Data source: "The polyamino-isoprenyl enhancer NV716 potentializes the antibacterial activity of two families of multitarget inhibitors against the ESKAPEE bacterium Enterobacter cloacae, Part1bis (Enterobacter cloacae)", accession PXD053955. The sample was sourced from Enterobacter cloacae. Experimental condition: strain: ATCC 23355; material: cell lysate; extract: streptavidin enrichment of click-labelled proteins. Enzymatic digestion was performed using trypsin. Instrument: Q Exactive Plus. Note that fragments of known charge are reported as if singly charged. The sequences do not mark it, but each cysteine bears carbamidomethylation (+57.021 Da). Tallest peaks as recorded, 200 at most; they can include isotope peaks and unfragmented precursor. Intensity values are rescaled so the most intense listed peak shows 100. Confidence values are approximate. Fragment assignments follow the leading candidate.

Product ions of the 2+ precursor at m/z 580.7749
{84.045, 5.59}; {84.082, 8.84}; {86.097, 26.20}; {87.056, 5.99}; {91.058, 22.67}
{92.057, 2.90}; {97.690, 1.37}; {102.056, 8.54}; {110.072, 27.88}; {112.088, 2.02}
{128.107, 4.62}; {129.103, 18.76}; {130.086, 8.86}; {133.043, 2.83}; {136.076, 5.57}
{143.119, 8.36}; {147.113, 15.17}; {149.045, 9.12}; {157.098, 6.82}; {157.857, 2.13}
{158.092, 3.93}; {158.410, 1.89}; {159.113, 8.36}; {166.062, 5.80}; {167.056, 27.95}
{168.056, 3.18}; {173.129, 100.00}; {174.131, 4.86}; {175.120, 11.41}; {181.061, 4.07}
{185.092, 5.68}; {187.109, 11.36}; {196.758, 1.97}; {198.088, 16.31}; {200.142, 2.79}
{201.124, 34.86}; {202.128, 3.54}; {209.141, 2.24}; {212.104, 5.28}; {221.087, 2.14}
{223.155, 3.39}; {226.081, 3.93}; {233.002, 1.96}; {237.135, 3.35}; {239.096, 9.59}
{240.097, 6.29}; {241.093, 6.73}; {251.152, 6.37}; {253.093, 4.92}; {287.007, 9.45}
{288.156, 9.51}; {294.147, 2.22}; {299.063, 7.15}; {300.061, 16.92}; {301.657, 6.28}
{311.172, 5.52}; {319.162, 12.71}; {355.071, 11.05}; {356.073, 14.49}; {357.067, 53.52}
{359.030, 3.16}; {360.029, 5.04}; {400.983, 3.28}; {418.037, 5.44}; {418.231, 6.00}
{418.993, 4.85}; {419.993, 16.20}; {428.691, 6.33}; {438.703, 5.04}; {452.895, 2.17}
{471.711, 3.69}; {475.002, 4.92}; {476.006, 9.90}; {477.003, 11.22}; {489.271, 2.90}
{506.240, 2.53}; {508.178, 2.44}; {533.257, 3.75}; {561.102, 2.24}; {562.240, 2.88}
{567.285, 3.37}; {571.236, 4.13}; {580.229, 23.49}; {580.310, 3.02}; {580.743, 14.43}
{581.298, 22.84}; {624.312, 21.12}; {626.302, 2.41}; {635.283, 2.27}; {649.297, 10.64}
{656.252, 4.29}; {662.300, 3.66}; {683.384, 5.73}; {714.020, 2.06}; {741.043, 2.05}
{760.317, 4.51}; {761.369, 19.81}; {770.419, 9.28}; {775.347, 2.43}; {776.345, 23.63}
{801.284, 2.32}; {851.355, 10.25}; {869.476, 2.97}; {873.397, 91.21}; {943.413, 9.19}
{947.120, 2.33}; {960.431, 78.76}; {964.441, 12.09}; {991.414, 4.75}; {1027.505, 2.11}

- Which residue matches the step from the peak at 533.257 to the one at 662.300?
  They sit 129.043 apart, and that matches glutamate (E) (residue mass 129.043).

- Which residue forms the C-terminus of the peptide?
  K, lysine.

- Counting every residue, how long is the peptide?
  Number of residues: 11.

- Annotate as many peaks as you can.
  84.05 immonium E-H2O, 84.08 immonium K-NH3, 86.10 immonium L/I, 87.06 immonium N, 102.06 immonium E, 129.10 y1-H2O, 130.09 y1-NH3, 147.11 y1, 173.13 a2, 174.13 a2 iso1, 200.14 y2-H2O, 201.12 b2, 202.13 b2 iso1, 288.16 b3, 418.23 y4, 428.69 y8-NH3(2+), 471.71 y9-H2O(2+), 533.26 y5, 656.25 int(PNEDEA), 662.30 y6, 776.35 y7, 873.40 y8, 960.43 y9

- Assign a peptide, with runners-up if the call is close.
  SISPNEDEAAK
Confidence in the match: 99%

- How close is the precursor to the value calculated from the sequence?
  Calculated m/z 580.7751 implies an error of -0.4 ppm.

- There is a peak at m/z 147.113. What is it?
  The ion observed at m/z 147.113 is y1. It represents the last residue (K), charge 1+.

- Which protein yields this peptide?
  Neutral zinc metallopeptidase (WP5S18C02_35210, A0A6S5KB71), residues 73 to 83 (other genes whose proteins hold it: 7).